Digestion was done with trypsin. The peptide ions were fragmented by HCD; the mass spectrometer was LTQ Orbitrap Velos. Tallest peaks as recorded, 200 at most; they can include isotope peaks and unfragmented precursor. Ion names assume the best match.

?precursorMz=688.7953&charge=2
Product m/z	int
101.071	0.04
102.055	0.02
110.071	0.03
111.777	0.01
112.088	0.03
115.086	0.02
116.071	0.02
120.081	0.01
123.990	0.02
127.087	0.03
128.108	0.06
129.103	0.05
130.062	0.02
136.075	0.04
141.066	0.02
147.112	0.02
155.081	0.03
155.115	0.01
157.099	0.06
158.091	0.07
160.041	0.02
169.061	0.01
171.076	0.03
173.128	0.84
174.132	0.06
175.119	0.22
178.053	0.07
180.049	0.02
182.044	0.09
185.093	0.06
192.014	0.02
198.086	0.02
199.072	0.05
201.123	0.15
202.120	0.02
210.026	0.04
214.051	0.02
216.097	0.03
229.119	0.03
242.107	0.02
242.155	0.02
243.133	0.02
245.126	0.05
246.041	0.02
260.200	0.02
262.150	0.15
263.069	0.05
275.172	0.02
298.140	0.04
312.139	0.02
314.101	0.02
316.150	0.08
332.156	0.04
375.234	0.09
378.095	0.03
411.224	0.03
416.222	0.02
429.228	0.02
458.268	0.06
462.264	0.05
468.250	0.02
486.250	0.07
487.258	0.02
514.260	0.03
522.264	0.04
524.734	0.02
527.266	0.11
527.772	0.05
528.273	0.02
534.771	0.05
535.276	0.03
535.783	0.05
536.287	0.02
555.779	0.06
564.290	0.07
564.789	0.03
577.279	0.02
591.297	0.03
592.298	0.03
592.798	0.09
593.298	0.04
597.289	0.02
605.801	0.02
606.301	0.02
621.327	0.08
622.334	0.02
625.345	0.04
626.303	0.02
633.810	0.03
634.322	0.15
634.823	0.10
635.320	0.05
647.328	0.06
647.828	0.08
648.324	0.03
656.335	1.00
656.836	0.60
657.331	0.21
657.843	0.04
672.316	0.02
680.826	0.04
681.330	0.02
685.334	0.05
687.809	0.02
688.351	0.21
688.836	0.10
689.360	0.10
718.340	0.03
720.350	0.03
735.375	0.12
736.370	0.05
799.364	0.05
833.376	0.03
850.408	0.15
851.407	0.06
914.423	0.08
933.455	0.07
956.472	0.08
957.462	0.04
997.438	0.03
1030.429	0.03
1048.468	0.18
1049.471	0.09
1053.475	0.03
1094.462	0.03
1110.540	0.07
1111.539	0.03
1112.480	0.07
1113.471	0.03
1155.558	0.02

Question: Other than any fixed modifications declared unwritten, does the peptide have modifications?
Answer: Yes. To be listed: oxidation on M4 and oxidation on M8.

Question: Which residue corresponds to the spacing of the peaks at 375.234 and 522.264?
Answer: The match is methionine (M) with oxidation: gap 147.030, residue mass 147.035.

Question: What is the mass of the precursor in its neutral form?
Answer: (m/z − 1.00728) × 2 = 1375.576 Da.

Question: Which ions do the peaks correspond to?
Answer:
| m/z | ion |
|---|---|
| 175.119 | y1 |
| 262.150 | y2 |
| 375.234 | y3 |
| 522.264 | y4 |
| 685.334 | y5 |
| 201.123 | b2 |
| 316.150 | b3 |
| 158.091 | y1-NH3 |
| 245.126 | y2-NH3 |
| 458.268 | y4-CH4SO |
| 735.375 | y6-CH4SO |
| 850.408 | y7-CH4SO |
| 997.438 | y8-CH4SO |
| 298.140 | b3-H2O |
| 173.128 | a2 |
| 378.095 | internal-DM(+15.99)D |
| 112.088 | imm R-NH3 |
| 136.075 | imm Y |
| 174.132 | a2 M+1 |
| 851.407 | y7-CH4SO M+1 |

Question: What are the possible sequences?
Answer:
- SIDM(+15.99)DNYM(+15.99)LSR	99%

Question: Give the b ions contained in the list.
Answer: b2 and b3.

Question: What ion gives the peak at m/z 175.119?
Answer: m/z: 175.119 | Ion: y1 | Description: the last residue (R), charge 1+

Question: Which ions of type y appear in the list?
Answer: y1, y2, y3, y4 and y5.